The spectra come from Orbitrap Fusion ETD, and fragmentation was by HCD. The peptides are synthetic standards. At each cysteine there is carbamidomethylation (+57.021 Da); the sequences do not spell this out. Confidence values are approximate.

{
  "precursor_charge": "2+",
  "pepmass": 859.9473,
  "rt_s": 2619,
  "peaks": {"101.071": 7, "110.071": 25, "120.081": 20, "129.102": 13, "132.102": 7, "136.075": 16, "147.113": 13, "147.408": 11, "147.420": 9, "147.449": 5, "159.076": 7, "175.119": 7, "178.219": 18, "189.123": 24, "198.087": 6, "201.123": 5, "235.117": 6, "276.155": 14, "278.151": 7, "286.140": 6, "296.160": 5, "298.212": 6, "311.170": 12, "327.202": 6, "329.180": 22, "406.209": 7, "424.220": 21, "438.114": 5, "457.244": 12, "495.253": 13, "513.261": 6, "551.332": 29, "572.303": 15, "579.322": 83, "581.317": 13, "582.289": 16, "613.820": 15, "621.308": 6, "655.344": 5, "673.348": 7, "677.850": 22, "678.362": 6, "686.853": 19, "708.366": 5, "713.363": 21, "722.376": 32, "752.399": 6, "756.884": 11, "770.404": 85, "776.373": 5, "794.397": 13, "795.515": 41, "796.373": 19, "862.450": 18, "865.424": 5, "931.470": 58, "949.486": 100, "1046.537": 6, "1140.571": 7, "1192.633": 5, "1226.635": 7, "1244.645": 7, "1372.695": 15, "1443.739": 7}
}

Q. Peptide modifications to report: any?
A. Nope.

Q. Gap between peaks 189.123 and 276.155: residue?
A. Observed difference: 87.032. Matching residue: serine (S). Residue mass: 87.032.

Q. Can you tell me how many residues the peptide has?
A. Length: 17 residues.

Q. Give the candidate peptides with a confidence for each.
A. {"GASLLHPWSPPTQASGL": "almost certain"}

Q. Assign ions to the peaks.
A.
  132.102 y1
  189.123 y2
  276.155 y3
  673.348 y7
  770.404 y8
  1140.571 y11
  752.399 y14(2+)
  329.180 b4
  579.322 b6
  862.450 b8
  949.486 b9
  1046.537 b10
  572.303 b11(2+)
  1244.645 b12
  1372.695 b13
  686.853 b13(2+)
  1443.739 b14
  722.376 b14(2+)
  794.397 b16(2+)
  457.244 y5-H2O
  655.344 y7-H2O
  198.087 b3-H2O
  311.170 b4-H2O
  931.470 b9-H2O
  1226.635 b12-H2O
  613.820 b12-H2O(2+)
  677.850 b13-H2O(2+)
  713.363 b14-H2O(2+)
  756.884 b15-H2O(2+)
  101.071 a2
  551.332 a6
  159.076 int(AS)
  201.123 int(SL)
  235.117 int(HP)
  278.151 int(PPT-H2O)
  296.160 int(PPT)
  424.220 int(PPTQ)
  495.253 int(PPTQA)
  582.289 int(PPTQAS)
  110.071 H immonium
  678.362 b13-H2O(2+) isotope

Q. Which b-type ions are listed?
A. b4, b6, b8, b9, b10, b11, b12, b13, b14 and b16.

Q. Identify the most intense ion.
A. m/z: 949.486 | Ion: b9 | Description: the first 9 residues (GASLLHPWS), charge 1+

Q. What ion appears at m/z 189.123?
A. What appears at m/z 189.123 is y2, namely the last 2 residues (GL), charge 1+.